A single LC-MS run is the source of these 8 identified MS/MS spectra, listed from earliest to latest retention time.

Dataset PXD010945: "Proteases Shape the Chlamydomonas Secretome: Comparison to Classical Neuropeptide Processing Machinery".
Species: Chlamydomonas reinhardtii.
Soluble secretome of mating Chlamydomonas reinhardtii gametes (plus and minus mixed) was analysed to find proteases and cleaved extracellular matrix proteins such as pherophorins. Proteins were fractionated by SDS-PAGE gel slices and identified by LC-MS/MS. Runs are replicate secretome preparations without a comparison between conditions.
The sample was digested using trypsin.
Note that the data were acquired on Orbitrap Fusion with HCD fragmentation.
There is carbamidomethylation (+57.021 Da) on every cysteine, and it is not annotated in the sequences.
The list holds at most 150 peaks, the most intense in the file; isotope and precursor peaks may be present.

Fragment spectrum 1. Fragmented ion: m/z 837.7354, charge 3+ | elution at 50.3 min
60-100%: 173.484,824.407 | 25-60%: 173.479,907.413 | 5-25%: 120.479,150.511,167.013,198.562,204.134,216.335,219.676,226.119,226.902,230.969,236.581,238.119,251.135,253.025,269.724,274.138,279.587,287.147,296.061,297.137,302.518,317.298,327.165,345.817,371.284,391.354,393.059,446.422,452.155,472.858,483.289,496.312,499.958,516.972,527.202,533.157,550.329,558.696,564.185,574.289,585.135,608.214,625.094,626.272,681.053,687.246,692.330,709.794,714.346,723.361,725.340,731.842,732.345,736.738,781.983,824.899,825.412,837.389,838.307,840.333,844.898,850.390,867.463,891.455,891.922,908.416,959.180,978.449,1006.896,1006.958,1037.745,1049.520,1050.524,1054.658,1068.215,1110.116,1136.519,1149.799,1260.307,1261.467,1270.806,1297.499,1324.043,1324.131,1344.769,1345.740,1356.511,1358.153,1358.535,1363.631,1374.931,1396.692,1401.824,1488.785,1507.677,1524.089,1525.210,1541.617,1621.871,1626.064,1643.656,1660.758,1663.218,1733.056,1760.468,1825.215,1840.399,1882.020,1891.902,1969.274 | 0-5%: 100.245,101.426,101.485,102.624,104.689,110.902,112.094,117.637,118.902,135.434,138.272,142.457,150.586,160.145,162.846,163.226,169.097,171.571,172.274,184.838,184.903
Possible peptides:
1. CAHSAVVVPGAPASASAAGGSTEGGASGK | 90%
Peak labels:
b8: 824.407
y11: 907.413
y12: 978.449
b11: 1049.520
b7: 725.340
b8 iso1: 825.412
y14: 1136.519
int. PGA: 226.119
y18^2+: 731.842
y11 iso1: 908.416
y10: 850.390
b11 iso1: 1050.524
b5: 527.202
b6: 626.272
y18^2+ iso1: 732.345
y3-17: 274.138
int. APAS: 327.165
y2: 204.134

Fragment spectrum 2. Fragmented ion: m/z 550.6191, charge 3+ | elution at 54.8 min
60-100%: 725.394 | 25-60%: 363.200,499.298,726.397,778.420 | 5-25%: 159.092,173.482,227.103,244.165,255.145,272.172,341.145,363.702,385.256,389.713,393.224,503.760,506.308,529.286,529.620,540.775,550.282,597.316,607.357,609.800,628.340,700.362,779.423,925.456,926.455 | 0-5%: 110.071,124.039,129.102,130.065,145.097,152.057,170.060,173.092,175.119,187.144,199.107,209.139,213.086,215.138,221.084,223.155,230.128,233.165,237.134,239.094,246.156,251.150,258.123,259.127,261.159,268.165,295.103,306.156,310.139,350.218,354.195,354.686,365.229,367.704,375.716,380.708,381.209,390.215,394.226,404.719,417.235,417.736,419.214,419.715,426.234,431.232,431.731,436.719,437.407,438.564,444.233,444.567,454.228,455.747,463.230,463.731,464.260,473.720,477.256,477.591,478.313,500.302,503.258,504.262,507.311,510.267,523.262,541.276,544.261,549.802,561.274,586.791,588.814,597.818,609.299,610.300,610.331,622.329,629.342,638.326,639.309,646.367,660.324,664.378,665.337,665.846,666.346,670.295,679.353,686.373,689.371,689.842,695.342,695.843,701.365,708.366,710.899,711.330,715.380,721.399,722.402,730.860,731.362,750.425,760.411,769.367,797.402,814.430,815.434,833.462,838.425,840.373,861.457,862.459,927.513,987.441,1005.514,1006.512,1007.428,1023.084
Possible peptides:
1. GVVHITGGGM[Oxidation]PENIPR | 99%
Peak labels:
y6: 725.394
b9: 778.420
y6^2+: 363.200
y4: 499.298
y6 iso1: 726.397
b9 iso1: 779.423
precursor-64^3+: 529.286
b10: 925.456
y2: 272.172
y5: 628.340
precursor-64^3+ iso1: 529.620
b5: 506.308
y6^2+ iso1: 363.702
b4: 393.224
int. PE: 227.103
b10 iso1: 926.455
b6: 607.357
int. PEN: 341.145
y2-17: 255.145
y3: 385.256
b9^2+: 389.713
b10^2+: 463.230
y4 iso1: 500.302
a2: 129.102
Imm-H: 110.071
b10-64: 861.457
b8: 721.399
int. PE-28: 199.107
a4: 365.229
y6-18^2+: 354.195
b10-18^2+: 454.228
y1: 175.119
int. HI: 251.150
a9: 750.425
y7^2+: 436.719
a5: 478.313
y6-17: 708.366
b9-18^2+: 380.708
b9^2+ iso1: 390.215
y5-18: 610.331
b5 iso1: 507.311
y7-64^2+: 404.719
b7: 664.378
int. IT: 215.138
b14^2+: 689.842
int. HI-28: 223.155
b9-18: 760.411
b4 iso1: 394.226
y6-17^2+: 354.686
y5 iso1: 629.342
int. VH: 237.134
b10^2+ iso1: 463.731
int. VHI: 350.218
int. IT-28: 187.144
int. VH-28: 209.139
b9-18^2+ iso1: 381.209
b10-64 iso1: 862.459
b7-18: 646.367
b8 iso1: 722.402

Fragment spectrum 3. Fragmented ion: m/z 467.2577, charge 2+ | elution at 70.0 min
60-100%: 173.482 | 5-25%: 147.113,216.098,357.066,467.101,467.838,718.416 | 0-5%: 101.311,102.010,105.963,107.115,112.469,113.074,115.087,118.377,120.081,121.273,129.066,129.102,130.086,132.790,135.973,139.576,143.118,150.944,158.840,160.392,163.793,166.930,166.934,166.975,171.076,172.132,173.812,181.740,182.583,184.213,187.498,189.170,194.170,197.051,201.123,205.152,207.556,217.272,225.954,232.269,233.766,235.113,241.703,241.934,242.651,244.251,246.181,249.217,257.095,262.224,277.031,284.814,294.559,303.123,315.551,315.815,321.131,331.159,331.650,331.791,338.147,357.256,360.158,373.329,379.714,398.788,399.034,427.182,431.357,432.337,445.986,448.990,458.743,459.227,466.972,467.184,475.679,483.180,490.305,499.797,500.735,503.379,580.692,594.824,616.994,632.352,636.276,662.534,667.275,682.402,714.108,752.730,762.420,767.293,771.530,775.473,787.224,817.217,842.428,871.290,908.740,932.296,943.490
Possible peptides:
1. TNLDMLVK | 90%
Peak labels:
y1: 147.113
b2: 216.098
y6: 718.416
y4: 490.305
y2: 246.181
precursor-17^2+: 458.743
y1-17: 130.086
y1-18: 129.102
b4-17: 427.182

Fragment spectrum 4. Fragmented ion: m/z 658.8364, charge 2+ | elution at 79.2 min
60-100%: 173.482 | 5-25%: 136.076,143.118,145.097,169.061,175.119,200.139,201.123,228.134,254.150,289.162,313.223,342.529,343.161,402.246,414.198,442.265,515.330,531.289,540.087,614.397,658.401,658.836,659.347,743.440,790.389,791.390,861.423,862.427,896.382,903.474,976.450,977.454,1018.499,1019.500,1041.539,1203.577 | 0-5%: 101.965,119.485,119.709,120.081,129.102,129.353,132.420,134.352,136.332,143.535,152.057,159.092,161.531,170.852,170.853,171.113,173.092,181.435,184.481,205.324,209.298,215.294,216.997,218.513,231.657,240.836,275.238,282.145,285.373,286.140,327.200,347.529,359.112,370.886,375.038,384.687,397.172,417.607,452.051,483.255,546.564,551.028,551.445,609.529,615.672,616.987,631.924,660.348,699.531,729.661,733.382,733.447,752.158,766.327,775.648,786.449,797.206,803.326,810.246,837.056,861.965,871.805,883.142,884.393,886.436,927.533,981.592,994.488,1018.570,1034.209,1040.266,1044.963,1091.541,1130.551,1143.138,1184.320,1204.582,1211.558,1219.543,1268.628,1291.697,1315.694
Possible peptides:
1. LGGLDAMQELNR | 99%
Peak labels:
y8: 976.450
b3: 228.134
y6: 790.389
y3: 402.246
y7: 861.423
y7 iso1: 862.427
y8 iso1: 977.454
y1: 175.119
y2: 289.162
y4: 531.289
a2: 143.118
a3: 200.139
y6 iso1: 791.390
int. GGLD: 343.161
precursor^2+: 658.836
y11: 1203.577
int. GLD: 286.140
b2: 171.113
y11 iso1: 1204.582

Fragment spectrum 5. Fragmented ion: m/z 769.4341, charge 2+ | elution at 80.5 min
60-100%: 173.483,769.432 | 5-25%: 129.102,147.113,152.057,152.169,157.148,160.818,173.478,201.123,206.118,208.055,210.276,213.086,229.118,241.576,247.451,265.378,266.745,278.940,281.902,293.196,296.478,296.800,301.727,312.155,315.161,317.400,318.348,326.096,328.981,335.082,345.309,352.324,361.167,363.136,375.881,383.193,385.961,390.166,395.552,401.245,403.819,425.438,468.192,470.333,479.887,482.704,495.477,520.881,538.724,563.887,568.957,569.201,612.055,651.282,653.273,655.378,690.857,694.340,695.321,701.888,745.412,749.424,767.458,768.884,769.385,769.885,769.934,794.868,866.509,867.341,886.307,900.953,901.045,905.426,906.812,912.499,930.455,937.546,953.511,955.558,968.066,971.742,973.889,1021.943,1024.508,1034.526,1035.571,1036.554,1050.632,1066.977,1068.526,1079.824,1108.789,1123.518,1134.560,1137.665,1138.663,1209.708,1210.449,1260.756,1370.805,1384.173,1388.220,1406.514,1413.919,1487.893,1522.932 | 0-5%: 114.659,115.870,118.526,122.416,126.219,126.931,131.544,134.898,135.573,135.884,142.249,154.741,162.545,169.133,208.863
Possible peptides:
1. DLTASIAGTHTPILK | 99%
Peak labels:
precursor^2+: 769.432
y4: 470.333
y9: 937.546
y8: 866.509
precursor^2+ iso1: 769.934
a2: 201.123
b3-18: 312.155
y13^2+: 655.378
b4-18: 383.193
b11: 1068.526
b2: 229.118
y1-18: 129.102
y10: 1050.632
y11: 1137.665
y11 iso1: 1138.663
y1: 147.113

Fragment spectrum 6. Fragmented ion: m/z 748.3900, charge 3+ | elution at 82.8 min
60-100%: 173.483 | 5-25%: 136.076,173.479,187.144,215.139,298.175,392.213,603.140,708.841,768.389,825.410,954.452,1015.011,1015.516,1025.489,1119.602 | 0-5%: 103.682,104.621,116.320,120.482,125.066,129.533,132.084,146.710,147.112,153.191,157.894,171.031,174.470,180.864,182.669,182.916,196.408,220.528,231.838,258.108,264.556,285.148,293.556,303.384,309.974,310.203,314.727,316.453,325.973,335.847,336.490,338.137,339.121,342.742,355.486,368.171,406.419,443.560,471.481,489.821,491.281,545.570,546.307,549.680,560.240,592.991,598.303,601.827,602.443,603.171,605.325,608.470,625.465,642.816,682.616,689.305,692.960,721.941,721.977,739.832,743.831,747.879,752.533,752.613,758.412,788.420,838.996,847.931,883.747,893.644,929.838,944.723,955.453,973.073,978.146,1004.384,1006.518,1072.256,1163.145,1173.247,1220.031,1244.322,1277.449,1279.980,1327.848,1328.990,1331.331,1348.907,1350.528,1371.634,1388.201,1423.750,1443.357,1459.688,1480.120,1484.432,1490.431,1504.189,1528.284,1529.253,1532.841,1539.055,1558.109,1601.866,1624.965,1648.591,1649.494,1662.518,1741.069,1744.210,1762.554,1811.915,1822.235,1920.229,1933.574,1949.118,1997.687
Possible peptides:
1. LTTLNGKDYLVAEGYNVASSK | 99%
Peak labels:
y8: 825.410
y10: 1025.489
b10: 1119.602
y9: 954.452
y4: 392.213
b3-18: 298.175
y19^2+ iso1: 1015.516
b2: 215.139
y7: 768.389
y19^2+: 1015.011
Imm-Y: 136.076
a2: 187.144
b9: 1006.518
y6: 605.325
y9 iso1: 955.453
int. AEG: 258.108
y5: 491.281
y1: 147.112

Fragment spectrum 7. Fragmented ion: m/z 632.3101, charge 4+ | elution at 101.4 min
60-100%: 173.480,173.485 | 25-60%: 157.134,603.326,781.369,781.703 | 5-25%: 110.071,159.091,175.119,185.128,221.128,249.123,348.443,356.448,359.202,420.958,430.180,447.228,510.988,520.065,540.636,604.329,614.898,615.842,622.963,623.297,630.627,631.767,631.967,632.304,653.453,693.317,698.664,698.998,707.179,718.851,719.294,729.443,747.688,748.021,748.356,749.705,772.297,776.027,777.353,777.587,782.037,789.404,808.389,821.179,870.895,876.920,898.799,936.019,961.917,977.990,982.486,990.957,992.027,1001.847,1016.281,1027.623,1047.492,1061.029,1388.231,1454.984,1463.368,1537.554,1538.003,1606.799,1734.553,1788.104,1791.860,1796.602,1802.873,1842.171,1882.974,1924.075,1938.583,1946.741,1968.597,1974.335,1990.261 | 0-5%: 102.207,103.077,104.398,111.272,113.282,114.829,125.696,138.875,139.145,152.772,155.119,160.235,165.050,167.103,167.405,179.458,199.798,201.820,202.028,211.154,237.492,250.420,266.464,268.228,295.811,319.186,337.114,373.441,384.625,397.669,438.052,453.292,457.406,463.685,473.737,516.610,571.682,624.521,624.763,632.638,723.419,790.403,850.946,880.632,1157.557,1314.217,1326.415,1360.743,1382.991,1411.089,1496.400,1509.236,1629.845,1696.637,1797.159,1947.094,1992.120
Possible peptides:
1. AITFIDNHDTGSTLNHWPFPSR | 90%
Peak labels:
y5: 603.326
a2: 157.134
y20^3+: 781.369
y20^3+ iso1: 781.703
y5 iso1: 604.329
y18^3+: 698.664
y18^3+ iso1: 698.998
y19^3+: 747.688
y6: 789.404
y19^3+ iso2: 748.356
Imm-H: 110.071
b2: 185.128
Imm-W: 159.091
y1: 175.119
y20^3+ iso2: 782.037
y19^3+ iso1: 748.021
y3: 359.202
y18^2+: 1047.492
y17^2+: 990.957
y6 iso1: 790.403

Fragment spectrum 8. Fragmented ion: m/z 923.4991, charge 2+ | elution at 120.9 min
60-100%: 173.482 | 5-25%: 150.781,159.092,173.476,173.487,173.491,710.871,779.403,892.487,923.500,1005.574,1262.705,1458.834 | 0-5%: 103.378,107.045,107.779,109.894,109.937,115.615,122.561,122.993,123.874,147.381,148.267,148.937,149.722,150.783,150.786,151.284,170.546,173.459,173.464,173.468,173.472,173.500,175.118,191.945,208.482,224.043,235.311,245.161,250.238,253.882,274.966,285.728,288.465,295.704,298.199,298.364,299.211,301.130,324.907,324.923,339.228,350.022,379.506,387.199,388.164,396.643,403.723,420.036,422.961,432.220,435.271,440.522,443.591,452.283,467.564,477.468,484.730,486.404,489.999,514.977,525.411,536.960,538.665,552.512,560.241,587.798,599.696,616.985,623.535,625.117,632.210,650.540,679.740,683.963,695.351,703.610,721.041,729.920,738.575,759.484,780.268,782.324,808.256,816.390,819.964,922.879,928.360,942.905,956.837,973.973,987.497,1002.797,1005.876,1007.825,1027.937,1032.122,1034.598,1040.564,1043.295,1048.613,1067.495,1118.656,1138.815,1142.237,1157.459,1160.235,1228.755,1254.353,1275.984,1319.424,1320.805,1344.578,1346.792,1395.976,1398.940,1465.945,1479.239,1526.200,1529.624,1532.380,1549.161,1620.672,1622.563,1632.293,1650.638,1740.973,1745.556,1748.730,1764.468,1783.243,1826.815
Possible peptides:
1. GLGCPVGSLLLGTADFIR | 90%
Peak labels:
y7: 779.403
y9: 1005.574
y12: 1262.705
y8: 892.487
y14: 1458.834
precursor^2+: 923.500
y10: 1118.656
b4: 388.164
y14^2+: 729.920
y3: 435.271
y1: 175.118